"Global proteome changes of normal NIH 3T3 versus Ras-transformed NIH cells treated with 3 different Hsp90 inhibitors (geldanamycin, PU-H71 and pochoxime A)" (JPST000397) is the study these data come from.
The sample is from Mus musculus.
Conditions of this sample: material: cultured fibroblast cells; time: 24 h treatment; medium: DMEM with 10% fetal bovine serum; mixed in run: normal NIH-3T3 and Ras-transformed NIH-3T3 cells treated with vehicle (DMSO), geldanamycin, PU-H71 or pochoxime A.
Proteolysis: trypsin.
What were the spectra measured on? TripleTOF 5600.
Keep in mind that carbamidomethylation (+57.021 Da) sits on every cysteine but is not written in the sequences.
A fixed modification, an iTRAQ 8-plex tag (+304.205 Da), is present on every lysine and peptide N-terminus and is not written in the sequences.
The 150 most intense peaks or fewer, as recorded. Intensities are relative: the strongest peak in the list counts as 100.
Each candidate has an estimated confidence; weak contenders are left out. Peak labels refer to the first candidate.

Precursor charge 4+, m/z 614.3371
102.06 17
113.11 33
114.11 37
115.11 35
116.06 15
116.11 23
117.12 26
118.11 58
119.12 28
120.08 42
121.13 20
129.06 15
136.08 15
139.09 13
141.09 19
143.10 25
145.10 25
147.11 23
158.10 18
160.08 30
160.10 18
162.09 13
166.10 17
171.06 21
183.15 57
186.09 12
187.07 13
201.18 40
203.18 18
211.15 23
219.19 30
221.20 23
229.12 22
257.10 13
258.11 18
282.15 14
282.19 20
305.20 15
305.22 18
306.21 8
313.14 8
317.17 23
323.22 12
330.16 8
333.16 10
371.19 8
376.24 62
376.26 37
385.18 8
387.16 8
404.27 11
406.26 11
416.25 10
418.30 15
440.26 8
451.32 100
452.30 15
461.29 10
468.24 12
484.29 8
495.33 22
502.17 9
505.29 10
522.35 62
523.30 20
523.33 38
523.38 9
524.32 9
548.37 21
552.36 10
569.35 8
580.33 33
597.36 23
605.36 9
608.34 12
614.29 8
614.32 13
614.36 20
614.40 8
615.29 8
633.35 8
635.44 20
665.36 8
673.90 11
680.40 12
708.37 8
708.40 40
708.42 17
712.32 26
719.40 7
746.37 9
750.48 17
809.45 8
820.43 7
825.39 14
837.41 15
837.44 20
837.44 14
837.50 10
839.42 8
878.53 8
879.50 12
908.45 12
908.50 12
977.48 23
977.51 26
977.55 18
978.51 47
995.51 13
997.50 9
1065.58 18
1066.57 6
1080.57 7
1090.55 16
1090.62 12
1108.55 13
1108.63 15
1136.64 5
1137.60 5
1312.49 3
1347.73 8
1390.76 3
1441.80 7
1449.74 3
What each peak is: 113.11 [reporter ion], 114.11 [reporter ion], 115.11 [reporter ion], 116.11 [reporter ion], 117.12 [reporter ion], 118.11 [reporter ion], 119.12 [reporter ion], 258.11 [int. AGE], 371.19 [int. LAGE], 440.26 [y5²⁺], 451.32 [y1], 468.24 [int. PLAGE], 495.33 [a2], 522.35 [y2], 580.33 [b3], 635.44 [y3], 665.36 [y10-NH3²⁺], 680.40 [a4], 708.40 [b4], 750.48 [y4], 809.45 [y13²⁺], 820.43 [b5-NH3], 837.44 [b5], 879.50 [y5], 977.51 [b7-H2O], 995.51 [b7], 1065.58 [y7], 1441.80 [y11-H2O]
Interpretation: AFGQEASLPLAGEEDLAK (confident, 99%)
PTMs: only the fixed ones; Chemical formula: C95[13C]14H176N26[15N]2O35; Explained intensity: 32%; Backbone bonds with an ion: 10 of 17; Protein match: Zinc finger matrin-type protein 3 (Zmat3, O54836); Residues: 38-55; Species: Mus musculus; Measured neutral mass: 2453.319 Da; Residues the ladder does not order: A1-G3, A6-S7, L8-A11, G12-E13